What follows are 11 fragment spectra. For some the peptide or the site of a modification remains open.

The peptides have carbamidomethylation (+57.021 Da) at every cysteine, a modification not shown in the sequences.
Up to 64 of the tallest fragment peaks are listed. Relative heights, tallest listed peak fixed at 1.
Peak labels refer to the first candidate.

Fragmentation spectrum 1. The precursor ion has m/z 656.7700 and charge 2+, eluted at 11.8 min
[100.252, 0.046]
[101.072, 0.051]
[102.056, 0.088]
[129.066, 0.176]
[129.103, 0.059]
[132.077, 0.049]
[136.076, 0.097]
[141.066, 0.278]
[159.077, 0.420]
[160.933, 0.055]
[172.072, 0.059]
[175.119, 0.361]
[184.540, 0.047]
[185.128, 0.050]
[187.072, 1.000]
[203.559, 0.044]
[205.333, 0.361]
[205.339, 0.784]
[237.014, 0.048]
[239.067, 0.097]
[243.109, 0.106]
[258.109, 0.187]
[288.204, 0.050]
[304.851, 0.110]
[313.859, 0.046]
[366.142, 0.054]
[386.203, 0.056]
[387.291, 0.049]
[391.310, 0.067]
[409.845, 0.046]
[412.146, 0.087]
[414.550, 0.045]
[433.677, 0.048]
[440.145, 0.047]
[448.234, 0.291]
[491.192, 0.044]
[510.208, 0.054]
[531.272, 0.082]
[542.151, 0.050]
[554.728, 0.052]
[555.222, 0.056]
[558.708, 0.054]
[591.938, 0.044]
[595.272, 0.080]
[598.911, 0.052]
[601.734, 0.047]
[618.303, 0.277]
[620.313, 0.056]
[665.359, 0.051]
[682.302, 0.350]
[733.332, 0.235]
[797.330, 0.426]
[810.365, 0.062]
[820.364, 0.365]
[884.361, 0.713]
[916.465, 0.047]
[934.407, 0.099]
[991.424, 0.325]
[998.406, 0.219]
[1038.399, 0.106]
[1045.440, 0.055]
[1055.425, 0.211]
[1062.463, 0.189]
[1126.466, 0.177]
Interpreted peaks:
m/z 101.072: internal-AG-CO
m/z 102.056: E immonium
m/z 129.066: internal-AG
m/z 159.077: a_2+
m/z 172.072: internal-GN
m/z 175.119: y_1+
m/z 187.072: b_2+
m/z 243.109: internal-AGN
m/z 258.109: b_3+
m/z 288.204: y_2+
m/z 412.146: b_5-NH3+
m/z 433.677: y_7-H2O++
m/z 448.234: y_3+
m/z 491.192: y_8-NH3++
m/z 531.272: y_4-CH4SO+
m/z 554.728: y_10-H2O++
m/z 555.222: y_10-NH3++
m/z 595.272: y_4+
m/z 618.303: y_5-CH4SO+
m/z 682.302: y_5+
m/z 733.332: y_6-CH4SO+
m/z 797.330: y_6+
m/z 820.364: y_7-CH4SO+
m/z 884.361: y_7+
m/z 934.407: y_8-CH4SO+
m/z 991.424: y_9-CH4SO+
m/z 998.406: y_8+
m/z 1038.399: y_9-NH3+
m/z 1055.425: y_9+
m/z 1062.463: y_10-CH4SO+
m/z 1126.466: y_10+
Peptide: GEAGNSDSM(+15.99)CLR - 99%
Share of listed intensity explained: 69%; Bonds covered: 10 of 11

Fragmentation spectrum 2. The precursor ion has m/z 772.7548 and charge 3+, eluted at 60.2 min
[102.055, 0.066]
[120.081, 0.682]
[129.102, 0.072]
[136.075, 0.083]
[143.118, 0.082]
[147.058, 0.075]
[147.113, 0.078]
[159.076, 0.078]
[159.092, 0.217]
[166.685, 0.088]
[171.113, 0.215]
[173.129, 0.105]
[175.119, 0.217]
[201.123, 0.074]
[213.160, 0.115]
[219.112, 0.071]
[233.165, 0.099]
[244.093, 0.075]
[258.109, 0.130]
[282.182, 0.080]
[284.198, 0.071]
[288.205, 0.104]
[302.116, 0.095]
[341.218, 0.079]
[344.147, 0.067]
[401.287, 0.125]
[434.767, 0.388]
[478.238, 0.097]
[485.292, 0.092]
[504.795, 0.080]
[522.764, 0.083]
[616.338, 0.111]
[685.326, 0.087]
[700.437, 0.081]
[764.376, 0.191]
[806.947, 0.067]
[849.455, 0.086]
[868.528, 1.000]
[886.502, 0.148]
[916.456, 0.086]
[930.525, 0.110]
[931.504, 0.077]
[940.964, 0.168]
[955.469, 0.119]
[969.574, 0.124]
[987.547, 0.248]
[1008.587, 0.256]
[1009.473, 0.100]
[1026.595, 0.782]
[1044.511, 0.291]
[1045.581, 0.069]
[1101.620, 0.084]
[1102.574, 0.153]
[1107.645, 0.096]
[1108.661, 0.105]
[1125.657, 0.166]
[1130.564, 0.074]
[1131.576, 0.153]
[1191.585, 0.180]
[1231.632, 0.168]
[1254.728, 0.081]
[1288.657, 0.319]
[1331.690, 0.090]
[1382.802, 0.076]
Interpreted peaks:
m/z 102.055: E immonium
m/z 120.081: F immonium
m/z 143.118: internal-IG-CO
m/z 159.076: internal-TG
m/z 171.113: internal-IG
m/z 175.119: y_1+
m/z 213.160: internal-VI
m/z 219.112: internal-AF
m/z 284.198: internal-VAL
m/z 288.205: y_2+
m/z 401.287: y_3+
m/z 434.767: y_8++
m/z 485.292: y_9++
m/z 504.795: y_10-H2O++
m/z 700.437: y_6+
m/z 806.947: y_17-NH3++
m/z 868.528: y_8+
m/z 916.456: b_10+
m/z 955.469: b_11-H2O+
m/z 969.574: y_9+
m/z 1008.587: y_10-H2O+
m/z 1026.595: y_10+
m/z 1044.511: b_12+
m/z 1107.645: y_11-H2O+
m/z 1125.657: y_11+
m/z 1191.585: b_13+
m/z 1254.728: y_12-H2O+
Peptide: (+43.01)-AVIGMTAGATGAFVGTPAEVALIR - 90%
Share of listed intensity explained: 58%; Bonds covered: 10 of 23

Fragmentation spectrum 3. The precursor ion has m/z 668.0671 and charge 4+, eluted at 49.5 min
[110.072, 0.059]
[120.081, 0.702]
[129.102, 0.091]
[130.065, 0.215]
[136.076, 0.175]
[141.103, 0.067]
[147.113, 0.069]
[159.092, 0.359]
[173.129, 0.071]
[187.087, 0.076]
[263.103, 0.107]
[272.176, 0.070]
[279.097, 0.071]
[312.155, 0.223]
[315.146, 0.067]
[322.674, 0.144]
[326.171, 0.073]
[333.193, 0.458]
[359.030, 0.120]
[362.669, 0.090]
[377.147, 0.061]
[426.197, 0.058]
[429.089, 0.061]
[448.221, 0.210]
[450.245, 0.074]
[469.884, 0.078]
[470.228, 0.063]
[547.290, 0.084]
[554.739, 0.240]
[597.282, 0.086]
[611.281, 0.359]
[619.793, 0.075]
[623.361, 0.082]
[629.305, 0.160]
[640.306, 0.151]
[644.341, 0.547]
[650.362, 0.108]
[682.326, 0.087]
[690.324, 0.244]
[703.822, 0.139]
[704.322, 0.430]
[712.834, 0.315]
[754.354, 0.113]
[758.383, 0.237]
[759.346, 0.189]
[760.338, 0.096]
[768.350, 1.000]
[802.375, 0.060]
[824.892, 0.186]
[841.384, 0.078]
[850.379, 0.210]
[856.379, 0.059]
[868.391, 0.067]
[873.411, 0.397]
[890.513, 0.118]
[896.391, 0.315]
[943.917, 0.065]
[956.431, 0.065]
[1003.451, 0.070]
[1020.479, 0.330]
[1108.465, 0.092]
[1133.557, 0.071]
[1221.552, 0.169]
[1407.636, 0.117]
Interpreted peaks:
m/z 110.072: H immonium
m/z 120.081: F immonium
m/z 129.102: y_1-H2O+
m/z 136.076: Y immonium
m/z 147.113: y_1+
m/z 159.092: W immonium
m/z 263.103: internal-FD
m/z 279.097: b_2+
m/z 312.155: internal-PVD
m/z 315.146: internal-WQ
m/z 322.674: y_5++
m/z 326.171: internal-PDL
m/z 333.193: y_2+
m/z 377.147: internal-FDN
m/z 426.197: internal-DNPV
m/z 448.221: y_3+
m/z 469.884: b_11+++
m/z 547.290: y_4+
m/z 554.739: b_9++
m/z 611.281: b_10++
m/z 640.306: internal-PDLWQ
m/z 644.341: y_5+
m/z 704.322: b_11++
m/z 758.383: y_6+
m/z 768.350: b_12++
m/z 824.892: b_13++
m/z 841.384: b_20+++
m/z 856.379: y_7-NH3+
m/z 868.391: a_7+
m/z 873.411: y_7+
m/z 896.391: b_7+
m/z 1003.451: y_8-NH3+
m/z 1020.479: y_8+
m/z 1108.465: b_9+
m/z 1133.557: y_9+
m/z 1221.552: b_10+
m/z 1407.636: b_11+
Peptide: YDTEHLHPDLWQIFDNPVDWK with an M+1 precursor - 90%
Share of listed intensity explained: 72%; Bonds covered: 14 of 20

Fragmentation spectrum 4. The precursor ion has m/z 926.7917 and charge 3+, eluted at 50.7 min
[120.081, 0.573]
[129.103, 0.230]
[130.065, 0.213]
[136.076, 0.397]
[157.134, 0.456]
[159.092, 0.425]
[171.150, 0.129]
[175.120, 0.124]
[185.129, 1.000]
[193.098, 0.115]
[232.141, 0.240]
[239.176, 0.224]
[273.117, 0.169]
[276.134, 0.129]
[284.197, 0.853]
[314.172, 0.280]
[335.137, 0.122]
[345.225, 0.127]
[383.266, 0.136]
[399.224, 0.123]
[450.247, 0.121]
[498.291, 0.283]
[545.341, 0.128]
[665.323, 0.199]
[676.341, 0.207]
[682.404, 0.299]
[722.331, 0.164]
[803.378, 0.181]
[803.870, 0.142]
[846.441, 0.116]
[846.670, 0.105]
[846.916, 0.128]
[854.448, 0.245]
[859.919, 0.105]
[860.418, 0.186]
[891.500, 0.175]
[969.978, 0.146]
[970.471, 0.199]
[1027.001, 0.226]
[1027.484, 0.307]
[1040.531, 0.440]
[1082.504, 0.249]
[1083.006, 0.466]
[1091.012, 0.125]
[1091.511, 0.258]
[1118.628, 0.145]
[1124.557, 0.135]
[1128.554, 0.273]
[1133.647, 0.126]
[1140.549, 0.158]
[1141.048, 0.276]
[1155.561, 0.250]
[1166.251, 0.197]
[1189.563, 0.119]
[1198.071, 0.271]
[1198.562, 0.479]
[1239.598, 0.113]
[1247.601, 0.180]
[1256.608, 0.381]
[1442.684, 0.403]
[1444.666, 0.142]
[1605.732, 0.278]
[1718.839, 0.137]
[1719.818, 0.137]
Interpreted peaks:
m/z 136.076: Y immonium
m/z 157.134: a_2+
m/z 159.092: W immonium
m/z 175.120: y_1+
m/z 185.129: b_2+
m/z 232.141: y_2+
m/z 284.197: b_3+
m/z 314.172: internal-VVD
m/z 335.137: internal-NGY
m/z 345.225: y_3+
m/z 383.266: b_4+
m/z 399.224: y_7++
m/z 498.291: b_5+
m/z 545.341: y_5+
m/z 682.404: y_6+
m/z 803.378: y_13++
m/z 854.448: y_8+
m/z 859.919: y_14++
m/z 860.418: y_14++ 13C
m/z 1040.531: y_9+
m/z 1082.504: y_18-NH3++
m/z 1083.006: y_18-NH3++ 13C
m/z 1091.012: y_18++
m/z 1091.511: y_18++ 13C
m/z 1140.549: y_19++
m/z 1141.048: y_19++ 13C
m/z 1155.561: y_10+
m/z 1189.563: y_20-NH3++
m/z 1198.071: y_20++
m/z 1198.562: y_20++ 13C
m/z 1247.601: y_21++
m/z 1256.608: y_11+
m/z 1442.684: y_12+
m/z 1605.732: y_13+
m/z 1718.839: y_14+
Peptide: ALVVDVQNGYLYWTDWGDHSLIGR with an M+1 precursor - 60% or ALVVDVQN(+0.98)GYLYWTDWGDHSLIGR - 25%

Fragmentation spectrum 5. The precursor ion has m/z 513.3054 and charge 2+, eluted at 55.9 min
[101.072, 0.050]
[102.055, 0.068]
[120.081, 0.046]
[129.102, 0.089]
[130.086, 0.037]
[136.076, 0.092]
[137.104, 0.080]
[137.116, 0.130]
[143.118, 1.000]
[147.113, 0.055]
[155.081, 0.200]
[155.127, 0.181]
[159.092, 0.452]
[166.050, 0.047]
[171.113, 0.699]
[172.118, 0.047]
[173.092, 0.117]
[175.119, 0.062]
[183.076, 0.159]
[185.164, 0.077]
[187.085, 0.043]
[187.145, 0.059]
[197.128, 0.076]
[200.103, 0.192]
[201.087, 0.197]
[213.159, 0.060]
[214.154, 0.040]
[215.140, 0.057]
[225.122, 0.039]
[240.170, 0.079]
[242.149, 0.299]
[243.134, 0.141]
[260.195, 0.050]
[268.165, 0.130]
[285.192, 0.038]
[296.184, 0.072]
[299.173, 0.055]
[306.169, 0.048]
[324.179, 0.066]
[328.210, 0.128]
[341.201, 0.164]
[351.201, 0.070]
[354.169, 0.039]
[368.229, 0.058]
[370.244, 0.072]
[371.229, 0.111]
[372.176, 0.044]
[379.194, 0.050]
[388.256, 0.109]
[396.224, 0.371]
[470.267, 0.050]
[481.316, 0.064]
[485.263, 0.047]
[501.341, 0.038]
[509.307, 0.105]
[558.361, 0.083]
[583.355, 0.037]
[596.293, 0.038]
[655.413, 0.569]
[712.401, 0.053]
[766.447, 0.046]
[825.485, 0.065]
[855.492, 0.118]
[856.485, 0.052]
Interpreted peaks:
m/z 101.072: Q immonium
m/z 102.055: E immonium
m/z 129.102: y_1-H2O+
m/z 130.086: y_1-NH3+
m/z 143.118: a_2+
m/z 147.113: y_1+
m/z 155.081: internal-PG
m/z 171.113: b_2+
m/z 173.092: internal-AE-CO
m/z 183.076: internal-AE-H2O
m/z 201.087: internal-AE
m/z 214.154: a_3+
m/z 242.149: b_3+
m/z 260.195: y_2+
m/z 268.165: internal-PGI
m/z 299.173: internal-GIQ
m/z 328.210: y_6++
m/z 370.244: y_3-H2O+
m/z 371.229: y_3-NH3+
m/z 388.256: y_3+
m/z 396.224: internal-PGIQ
m/z 501.341: y_4+
m/z 509.307: internal-PGIQL
m/z 558.361: y_5+
m/z 655.413: y_6+
m/z 766.447: y_7-H2O+
m/z 855.492: y_8+
Peptide: AVAEPGIQLK - 80% or AVAQ(+0.98)PGLQLK - 5%
The evidence is split between these peptides.

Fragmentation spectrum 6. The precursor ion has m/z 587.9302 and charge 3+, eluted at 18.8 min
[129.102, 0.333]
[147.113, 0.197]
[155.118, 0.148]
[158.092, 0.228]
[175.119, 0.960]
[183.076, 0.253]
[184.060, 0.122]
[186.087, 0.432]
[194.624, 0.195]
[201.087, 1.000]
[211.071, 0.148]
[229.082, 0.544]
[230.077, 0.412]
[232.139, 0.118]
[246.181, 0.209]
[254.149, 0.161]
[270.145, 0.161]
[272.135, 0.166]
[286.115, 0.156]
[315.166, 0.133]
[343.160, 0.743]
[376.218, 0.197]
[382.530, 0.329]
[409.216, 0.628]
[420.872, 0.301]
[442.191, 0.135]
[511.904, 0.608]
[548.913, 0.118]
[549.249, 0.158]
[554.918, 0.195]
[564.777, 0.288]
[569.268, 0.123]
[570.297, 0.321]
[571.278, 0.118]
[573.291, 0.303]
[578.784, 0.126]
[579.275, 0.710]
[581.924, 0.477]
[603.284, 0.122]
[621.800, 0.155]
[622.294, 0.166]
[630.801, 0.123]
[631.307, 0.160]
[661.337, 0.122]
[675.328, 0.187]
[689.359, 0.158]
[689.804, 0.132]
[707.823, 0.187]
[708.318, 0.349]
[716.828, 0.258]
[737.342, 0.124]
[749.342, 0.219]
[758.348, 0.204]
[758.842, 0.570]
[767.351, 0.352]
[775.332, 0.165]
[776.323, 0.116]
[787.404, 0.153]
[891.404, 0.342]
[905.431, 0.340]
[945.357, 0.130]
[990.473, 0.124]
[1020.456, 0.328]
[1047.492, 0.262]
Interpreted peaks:
m/z 158.092: y_1-NH3+
m/z 175.119: y_1+
m/z 194.624: y_3++
m/z 201.087: a_2+
m/z 211.071: b_2-H2O+
m/z 229.082: b_2+
m/z 272.135: internal-RD
m/z 409.216: y_8++
m/z 511.904: y_15+++
m/z 554.918: y_16+++
m/z 564.777: y_11-NH3++
m/z 573.291: y_11++
m/z 581.924: parent-H2O+++
m/z 621.800: y_12-H2O++
m/z 622.294: y_12-NH3++
m/z 630.801: y_12++
m/z 631.307: y_12++ 13C
m/z 661.337: y_6+
m/z 707.823: y_14-H2O++
m/z 708.318: y_14-NH3++
m/z 716.828: y_14++
m/z 758.348: y_15-H2O++
m/z 758.842: y_15-NH3++
m/z 767.351: y_15++
m/z 945.357: b_9+
Peptide: (+42.01)-GETGDDGRDGVGSEGRR - 99%
Share of listed intensity explained: 49%; Bonds covered: 9 of 16

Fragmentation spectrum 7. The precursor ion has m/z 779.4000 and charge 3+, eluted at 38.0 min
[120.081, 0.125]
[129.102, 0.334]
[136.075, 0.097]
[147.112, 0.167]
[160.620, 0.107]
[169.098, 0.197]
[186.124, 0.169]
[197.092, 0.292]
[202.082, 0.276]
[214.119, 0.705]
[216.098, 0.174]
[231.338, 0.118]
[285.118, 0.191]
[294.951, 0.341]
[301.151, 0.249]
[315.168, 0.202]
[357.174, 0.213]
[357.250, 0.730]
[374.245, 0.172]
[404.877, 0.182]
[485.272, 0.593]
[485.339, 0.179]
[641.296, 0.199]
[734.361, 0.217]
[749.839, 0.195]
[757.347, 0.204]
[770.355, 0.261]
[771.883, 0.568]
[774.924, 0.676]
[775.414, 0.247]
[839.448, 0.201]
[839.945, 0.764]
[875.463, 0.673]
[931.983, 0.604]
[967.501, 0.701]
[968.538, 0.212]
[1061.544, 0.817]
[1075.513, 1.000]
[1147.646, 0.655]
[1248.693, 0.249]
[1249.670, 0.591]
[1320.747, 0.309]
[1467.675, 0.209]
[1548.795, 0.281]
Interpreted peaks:
m/z 120.081: F immonium
m/z 129.102: y_1-H2O+
m/z 147.112: y_1+
m/z 186.124: a_2+
m/z 197.092: b_2-NH3+
m/z 202.082: internal-NS
m/z 214.119: b_2+
m/z 301.151: b_3+
m/z 357.250: y_3+
m/z 485.339: y_4+
m/z 774.924: y_14++
m/z 839.448: y_15++
m/z 839.945: y_15++ 13C
m/z 931.983: y_17++
m/z 967.501: y_18++
m/z 1061.544: y_20++
m/z 1147.646: y_10+
m/z 1248.693: y_11+
Peptide: VNSTANAETQATSAFQTQKPLK with an M+1 precursor - 90%
Share of listed intensity explained: 50%; Bonds covered: 11 of 21

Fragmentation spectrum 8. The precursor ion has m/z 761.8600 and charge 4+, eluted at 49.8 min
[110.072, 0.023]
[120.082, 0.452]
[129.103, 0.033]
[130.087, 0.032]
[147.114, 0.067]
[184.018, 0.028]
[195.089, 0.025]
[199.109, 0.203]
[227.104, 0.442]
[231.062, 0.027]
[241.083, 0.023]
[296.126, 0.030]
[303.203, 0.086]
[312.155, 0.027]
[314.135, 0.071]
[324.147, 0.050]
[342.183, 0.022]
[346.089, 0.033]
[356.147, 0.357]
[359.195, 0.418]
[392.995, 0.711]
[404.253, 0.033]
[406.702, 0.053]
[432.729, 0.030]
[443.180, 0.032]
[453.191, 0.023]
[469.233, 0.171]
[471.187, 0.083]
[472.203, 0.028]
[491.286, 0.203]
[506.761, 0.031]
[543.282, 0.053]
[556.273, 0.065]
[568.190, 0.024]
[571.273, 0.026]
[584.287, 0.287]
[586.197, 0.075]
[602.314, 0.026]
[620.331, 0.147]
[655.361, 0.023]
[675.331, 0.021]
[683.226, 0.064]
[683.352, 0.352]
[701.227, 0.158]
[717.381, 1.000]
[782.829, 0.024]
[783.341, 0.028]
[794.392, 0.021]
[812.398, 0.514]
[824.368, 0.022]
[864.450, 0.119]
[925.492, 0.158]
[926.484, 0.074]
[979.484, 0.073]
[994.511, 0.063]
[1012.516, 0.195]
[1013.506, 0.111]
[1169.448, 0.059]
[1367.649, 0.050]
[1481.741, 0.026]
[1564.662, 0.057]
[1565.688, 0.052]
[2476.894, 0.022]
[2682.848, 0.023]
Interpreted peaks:
m/z 110.072: H immonium
m/z 120.082: F immonium
m/z 129.103: y_1-H2O+
m/z 130.087: y_1-NH3+
m/z 147.114: y_1+
m/z 195.089: b_2+
m/z 199.109: internal-PE-CO
m/z 227.104: internal-PE
m/z 231.062: internal-DD
m/z 296.126: internal-SPE-H2O
m/z 303.203: y_3+
m/z 314.135: internal-SPE
m/z 324.147: b_3-H2O+
m/z 342.183: b_6++
m/z 346.089: internal-DDD
m/z 356.147: internal-PEE
m/z 359.195: y_7++
m/z 404.253: y_4+
m/z 406.702: b_7++
m/z 432.729: y_8++
m/z 443.180: internal-SPEE
m/z 453.191: b_4-H2O+
m/z 469.233: internal-PEEL
m/z 472.203: internal-PESTG
m/z 491.286: y_5+
m/z 506.761: b_9++
m/z 571.273: internal-PESTGV
m/z 584.287: b_5+
m/z 602.314: y_6-H2O+
m/z 620.331: y_6+
m/z 655.361: a_6+
m/z 675.331: b_12-H2O++
m/z 683.352: b_6+
m/z 701.227: internal-PEEDDD
m/z 717.381: y_7+
m/z 794.392: b_7-H2O+
m/z 812.398: b_7+
m/z 864.450: y_8+
m/z 925.492: b_8+
m/z 979.484: y_9+
m/z 994.511: b_9-H2O+
m/z 1012.516: b_9+
m/z 1367.649: b_12+
m/z 1564.662: y_14+
Peptide: HGFELVELSPEELPEEDDDFPESTGVK - 99%
Share of listed intensity explained: 80%; Bonds covered: 16 of 26

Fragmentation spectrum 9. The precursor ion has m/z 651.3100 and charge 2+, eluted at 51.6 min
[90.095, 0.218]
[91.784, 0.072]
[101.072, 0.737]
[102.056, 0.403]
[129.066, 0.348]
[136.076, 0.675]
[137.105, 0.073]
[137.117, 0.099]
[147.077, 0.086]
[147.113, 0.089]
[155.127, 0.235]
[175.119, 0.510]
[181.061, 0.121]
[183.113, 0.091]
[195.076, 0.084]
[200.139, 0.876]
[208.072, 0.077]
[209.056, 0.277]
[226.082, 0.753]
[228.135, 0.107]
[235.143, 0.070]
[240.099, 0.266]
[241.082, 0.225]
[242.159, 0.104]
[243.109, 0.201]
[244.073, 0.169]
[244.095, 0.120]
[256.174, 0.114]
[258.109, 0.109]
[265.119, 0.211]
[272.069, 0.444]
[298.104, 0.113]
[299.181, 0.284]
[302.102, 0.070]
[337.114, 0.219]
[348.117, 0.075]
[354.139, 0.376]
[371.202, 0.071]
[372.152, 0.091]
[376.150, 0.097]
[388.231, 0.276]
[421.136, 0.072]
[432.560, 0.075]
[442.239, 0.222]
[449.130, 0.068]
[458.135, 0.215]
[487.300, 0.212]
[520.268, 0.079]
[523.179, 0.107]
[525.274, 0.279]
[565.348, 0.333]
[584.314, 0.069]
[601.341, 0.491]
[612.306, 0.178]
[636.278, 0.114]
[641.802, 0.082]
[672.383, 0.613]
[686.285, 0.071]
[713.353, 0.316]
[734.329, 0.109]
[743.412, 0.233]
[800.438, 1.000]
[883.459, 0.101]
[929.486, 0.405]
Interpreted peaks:
m/z 101.072: Q immonium
m/z 102.056: a_1+
m/z 175.119: y_1+
m/z 226.082: b_2-H2O+
m/z 240.099: internal-EGA-H2O
m/z 244.095: b_2+
m/z 258.109: internal-EGA
m/z 354.139: b_3-H2O+
m/z 371.202: y_3-NH3+
m/z 372.152: b_3+
m/z 388.231: y_3+
m/z 487.300: y_4+
m/z 520.268: y_10-H2O++
m/z 584.314: y_5-NH3+
m/z 601.341: y_5+
m/z 641.802: parent-H2O++
m/z 672.383: y_6+
m/z 743.412: y_7+
m/z 800.438: y_8+
m/z 929.486: y_9+
Peptide: ENQEGAANVNVR with an M+1 precursor - 90%
Share of listed intensity explained: 46%; Bonds covered: 9 of 11

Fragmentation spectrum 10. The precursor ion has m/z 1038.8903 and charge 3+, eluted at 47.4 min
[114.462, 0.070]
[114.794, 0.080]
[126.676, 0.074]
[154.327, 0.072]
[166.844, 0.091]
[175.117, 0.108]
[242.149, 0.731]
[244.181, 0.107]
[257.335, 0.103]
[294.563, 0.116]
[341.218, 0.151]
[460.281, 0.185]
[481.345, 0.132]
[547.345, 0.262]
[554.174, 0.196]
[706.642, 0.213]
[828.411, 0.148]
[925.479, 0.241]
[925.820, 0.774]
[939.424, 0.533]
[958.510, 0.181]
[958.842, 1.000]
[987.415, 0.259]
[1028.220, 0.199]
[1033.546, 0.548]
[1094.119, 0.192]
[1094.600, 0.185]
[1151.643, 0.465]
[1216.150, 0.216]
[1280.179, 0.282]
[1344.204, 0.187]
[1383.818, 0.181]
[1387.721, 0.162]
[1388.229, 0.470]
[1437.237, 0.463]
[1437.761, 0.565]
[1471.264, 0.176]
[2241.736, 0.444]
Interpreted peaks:
m/z 175.117: y_1+
m/z 242.149: b_2+
m/z 341.218: b_3+
m/z 925.479: y_25+++
m/z 925.820: y_25+++ 13C
m/z 958.510: y_26+++
m/z 1033.546: b_19-NH3++
m/z 1094.119: y_20++
m/z 1151.643: y_21++
m/z 1216.150: y_22++
m/z 1280.179: y_23++
m/z 1344.204: y_24++
m/z 1387.721: y_25++
m/z 1388.229: y_25++ 13C
m/z 1437.237: y_26++
Peptide: LQVSQQEDITKSLLVTELGSSRTPETVR - 90%
Share of listed intensity explained: 49%; Bonds covered: 8 of 27

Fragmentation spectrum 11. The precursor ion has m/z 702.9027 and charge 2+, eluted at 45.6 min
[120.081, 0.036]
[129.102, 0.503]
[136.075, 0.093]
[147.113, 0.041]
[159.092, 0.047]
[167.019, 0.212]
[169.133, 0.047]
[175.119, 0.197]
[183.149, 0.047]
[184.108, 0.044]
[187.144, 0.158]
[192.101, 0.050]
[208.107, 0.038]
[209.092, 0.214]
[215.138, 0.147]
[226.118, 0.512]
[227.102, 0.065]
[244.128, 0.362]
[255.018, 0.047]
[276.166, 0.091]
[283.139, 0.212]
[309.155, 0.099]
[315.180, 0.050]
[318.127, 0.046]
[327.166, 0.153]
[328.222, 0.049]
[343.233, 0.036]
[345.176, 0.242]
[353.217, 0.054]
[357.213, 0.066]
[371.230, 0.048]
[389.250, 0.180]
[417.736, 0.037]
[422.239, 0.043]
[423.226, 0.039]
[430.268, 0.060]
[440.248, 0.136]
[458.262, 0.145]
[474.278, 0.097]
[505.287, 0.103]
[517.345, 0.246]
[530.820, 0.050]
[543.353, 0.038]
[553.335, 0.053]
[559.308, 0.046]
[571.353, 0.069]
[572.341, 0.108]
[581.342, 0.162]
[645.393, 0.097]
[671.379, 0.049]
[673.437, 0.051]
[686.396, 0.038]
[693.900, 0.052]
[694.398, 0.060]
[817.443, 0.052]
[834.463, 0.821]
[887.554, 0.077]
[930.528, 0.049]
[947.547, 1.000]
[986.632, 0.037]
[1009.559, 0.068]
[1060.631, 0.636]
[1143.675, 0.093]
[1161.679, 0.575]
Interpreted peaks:
m/z 159.092: W immonium
m/z 175.119: y_1+
m/z 187.144: internal-TI-CO
m/z 215.138: internal-TI
m/z 226.118: b_2-H2O+
m/z 227.102: b_2-NH3+
m/z 244.128: b_2+
m/z 276.166: y_2+
m/z 315.180: internal-WK
m/z 318.127: internal-MW
m/z 327.166: b_3-H2O+
m/z 328.222: internal-TII
m/z 343.233: internal-KTI
m/z 345.176: b_3+
m/z 389.250: y_3+
m/z 417.736: y_6++
m/z 430.268: a_4+
m/z 440.248: b_4-H2O+
m/z 458.262: b_4+
m/z 474.278: y_7++
m/z 517.345: y_4+
m/z 530.820: y_8++
m/z 553.335: b_5-H2O+
m/z 559.308: internal-IMWK
m/z 572.341: y_9-H2O++
m/z 581.342: y_9++
m/z 645.393: y_10++
m/z 686.396: y_5-NH3+
m/z 693.900: parent-H2O++
m/z 694.398: parent-H2O++ 13C
m/z 817.443: y_6-NH3+
m/z 834.463: y_6+
m/z 930.528: y_7-NH3+
m/z 947.547: y_7+
m/z 1060.631: y_8+
m/z 1143.675: y_9-H2O+
m/z 1161.679: y_9+
Peptide: DKTIIMWKLTR - 99%
Share of listed intensity explained: 74%; Bonds covered: 9 of 10

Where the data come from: Taxonomy: Homo sapiens. The protein sample was treated with trypsin for digestion. Fragmentation method: HCD.